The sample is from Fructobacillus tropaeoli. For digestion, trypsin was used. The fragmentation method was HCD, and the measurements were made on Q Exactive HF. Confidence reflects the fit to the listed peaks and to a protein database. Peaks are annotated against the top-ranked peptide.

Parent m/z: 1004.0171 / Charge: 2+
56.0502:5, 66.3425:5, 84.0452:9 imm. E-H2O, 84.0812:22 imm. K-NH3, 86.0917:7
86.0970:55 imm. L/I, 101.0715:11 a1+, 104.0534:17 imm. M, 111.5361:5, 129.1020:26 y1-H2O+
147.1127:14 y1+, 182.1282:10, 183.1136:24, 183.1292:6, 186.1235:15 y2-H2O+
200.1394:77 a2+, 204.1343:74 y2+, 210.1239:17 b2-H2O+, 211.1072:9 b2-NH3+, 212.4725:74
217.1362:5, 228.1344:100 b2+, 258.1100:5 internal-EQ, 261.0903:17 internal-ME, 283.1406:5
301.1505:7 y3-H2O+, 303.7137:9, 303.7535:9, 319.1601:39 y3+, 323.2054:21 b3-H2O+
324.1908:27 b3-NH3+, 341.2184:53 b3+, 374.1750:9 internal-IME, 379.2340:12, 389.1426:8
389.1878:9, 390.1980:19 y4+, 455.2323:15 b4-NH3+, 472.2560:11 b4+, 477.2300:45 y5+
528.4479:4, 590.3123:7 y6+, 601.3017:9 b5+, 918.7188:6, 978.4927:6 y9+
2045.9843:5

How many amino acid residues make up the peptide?
A total of 18 residues.

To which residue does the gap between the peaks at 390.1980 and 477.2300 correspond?
The residue mass of serine (S) is 87.0320, which matches the gap of 87.0320.

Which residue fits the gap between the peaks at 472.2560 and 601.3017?
The spacing comes out at 129.0457. That corresponds to glutamate (E), residue mass 129.0426.

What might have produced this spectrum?
QVIMEQATKPYQISADGK
Confidence: high, 99%